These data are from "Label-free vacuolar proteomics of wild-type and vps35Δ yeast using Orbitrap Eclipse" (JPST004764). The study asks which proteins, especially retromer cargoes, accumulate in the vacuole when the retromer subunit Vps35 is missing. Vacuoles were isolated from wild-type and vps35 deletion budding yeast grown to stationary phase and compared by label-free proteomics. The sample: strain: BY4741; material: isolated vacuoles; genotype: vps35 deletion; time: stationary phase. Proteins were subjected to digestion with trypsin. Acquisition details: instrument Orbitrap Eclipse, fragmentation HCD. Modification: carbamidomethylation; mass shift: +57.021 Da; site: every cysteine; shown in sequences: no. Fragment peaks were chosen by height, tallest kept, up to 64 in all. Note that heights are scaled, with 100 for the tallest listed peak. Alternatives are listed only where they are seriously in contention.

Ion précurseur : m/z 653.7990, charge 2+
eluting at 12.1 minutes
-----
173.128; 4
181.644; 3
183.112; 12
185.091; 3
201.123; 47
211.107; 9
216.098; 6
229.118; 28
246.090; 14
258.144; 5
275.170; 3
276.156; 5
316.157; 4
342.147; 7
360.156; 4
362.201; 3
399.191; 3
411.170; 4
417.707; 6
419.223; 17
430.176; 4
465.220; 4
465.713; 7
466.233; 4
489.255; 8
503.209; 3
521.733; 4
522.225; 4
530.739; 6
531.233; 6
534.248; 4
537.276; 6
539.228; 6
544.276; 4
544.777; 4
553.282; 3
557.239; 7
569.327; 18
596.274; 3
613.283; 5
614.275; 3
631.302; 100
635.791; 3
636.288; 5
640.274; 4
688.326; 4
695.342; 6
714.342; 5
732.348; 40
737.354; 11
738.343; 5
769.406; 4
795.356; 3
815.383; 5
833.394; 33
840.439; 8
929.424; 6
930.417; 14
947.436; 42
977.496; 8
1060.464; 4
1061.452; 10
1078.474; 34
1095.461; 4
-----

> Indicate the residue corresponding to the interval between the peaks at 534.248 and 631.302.
Between the peaks lies a gap of 97.054, matching proline (P), for which the residue mass is 97.053.

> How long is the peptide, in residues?
Length: 13 residues.

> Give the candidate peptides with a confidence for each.
EVMNTTPDGSGAK (99%)

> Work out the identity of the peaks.
a2	201.123
b2-H2O	211.107
int NT	216.098
b2	229.118
int MN	246.090
y3-NH3	258.144
y3	275.170
y7^2	316.157
b3-H2O	342.147
b3	360.156
y4	362.201
y5	419.223
y10-H2O^2	465.220
y10-NH3^2	465.713
y11-H2O^2	530.739
y11-NH3^2	531.233
y6	534.248
b5-H2O	557.239
y7-NH3	614.275
y7	631.302
y8-H2O	714.342
y8	732.348
y9-H2O	815.383
y9	833.394
y10-H2O	929.424
y10-NH3	930.417
y10	947.436
y11-H2O	1060.464
y11-NH3	1061.452
y11	1078.474

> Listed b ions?
b2 and b3.

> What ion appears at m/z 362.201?
Assignment for m/z 362.201: y4, i.e. the last 4 residues (SGAK), charge 1+.